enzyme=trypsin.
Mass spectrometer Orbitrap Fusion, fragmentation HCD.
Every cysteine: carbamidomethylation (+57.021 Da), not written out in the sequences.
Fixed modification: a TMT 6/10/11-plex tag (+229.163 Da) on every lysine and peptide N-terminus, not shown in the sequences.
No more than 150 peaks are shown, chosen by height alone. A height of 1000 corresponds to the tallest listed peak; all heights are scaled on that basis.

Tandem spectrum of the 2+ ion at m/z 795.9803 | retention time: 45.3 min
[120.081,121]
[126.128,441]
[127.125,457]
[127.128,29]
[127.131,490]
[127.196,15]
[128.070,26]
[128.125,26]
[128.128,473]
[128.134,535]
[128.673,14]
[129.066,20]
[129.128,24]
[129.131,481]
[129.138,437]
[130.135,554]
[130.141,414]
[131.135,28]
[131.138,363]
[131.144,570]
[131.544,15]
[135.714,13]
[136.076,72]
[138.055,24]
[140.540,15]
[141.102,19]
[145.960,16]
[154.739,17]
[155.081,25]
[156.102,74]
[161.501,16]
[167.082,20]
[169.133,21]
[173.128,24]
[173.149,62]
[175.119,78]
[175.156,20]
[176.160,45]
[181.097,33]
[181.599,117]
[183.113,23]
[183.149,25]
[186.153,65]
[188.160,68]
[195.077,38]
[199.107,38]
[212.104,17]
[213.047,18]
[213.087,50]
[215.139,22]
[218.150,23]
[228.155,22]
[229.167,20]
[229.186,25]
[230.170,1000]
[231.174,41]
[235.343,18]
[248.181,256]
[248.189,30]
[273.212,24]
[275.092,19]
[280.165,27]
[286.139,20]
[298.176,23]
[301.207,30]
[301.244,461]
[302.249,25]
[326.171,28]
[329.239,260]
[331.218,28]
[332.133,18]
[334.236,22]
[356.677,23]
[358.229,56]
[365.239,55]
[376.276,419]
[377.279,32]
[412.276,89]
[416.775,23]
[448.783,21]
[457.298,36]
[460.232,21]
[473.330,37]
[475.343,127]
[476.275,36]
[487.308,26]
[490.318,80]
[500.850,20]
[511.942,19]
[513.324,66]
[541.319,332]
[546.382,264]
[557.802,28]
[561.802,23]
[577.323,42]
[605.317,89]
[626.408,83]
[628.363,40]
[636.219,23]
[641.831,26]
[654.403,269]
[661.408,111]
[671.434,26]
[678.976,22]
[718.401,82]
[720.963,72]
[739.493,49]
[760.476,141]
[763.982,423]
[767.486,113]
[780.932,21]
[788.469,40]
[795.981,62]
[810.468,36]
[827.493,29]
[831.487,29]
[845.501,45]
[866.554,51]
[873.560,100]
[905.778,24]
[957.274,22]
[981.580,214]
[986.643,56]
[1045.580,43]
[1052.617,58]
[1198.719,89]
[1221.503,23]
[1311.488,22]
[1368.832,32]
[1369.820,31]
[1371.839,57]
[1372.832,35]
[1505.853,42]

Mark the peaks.
376.276 (y1 +K), 475.343 (y2 +V), 546.382 (y3 +A), 661.408 (y4 +D), 760.476 (y5 +V), 873.560 (y6 +I), 986.643 (y7 +I), 329.239 (b1 +V), 476.275 (b2 +M[+15.9949]), 605.317 (b3 +E), 718.401 (b4 +I), 831.487 (b5 +I), 1045.580 (b7 +VD), 1198.719 (y9-CH4SO), 412.276 (b2-CH4SO), 541.319 (b3-CH4SO), 654.403 (b4-CH4SO), 767.486 (b5-CH4SO), 866.554 (b6-CH4SO), 981.580 (b7-CH4SO), 1052.617 (b8-CH4SO), 301.244 (a1), 577.323 (a3), 763.982 (precursor-CH4SO²⁺), 795.981 (precursor²⁺), 286.139 (int VDA), 230.170 (cleaved tag), 126.128 (reporter ion), 127.125 (reporter ion), 127.128 (reporter ion), 127.131 (reporter ion), 128.125 (reporter ion), 128.128 (reporter ion), 128.134 (reporter ion), 129.128 (reporter ion), 129.131 (reporter ion), 129.138 (reporter ion), 130.135 (reporter ion), 130.141 (reporter ion), 131.135 (reporter ion), 131.138 (reporter ion), 131.144 (reporter ion), 231.174 (cleaved tag iso1), 302.249 (a1 iso1), 377.279 (y1 iso1)

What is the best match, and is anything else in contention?
VM[+15.9949]EIIVDAVK
Match confidence: 99%

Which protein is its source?
ribonucleoside-diphosphate reductase (Rrm2b, D4ADQ1), residues 251 to 260.

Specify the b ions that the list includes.
b1, b2, b3, b4, b5 and b7.

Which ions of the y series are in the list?
y1, y2, y3, y4, y5, y6 and y7.

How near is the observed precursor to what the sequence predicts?
m/z (calc) = 795.9807; error = -0.5 ppm.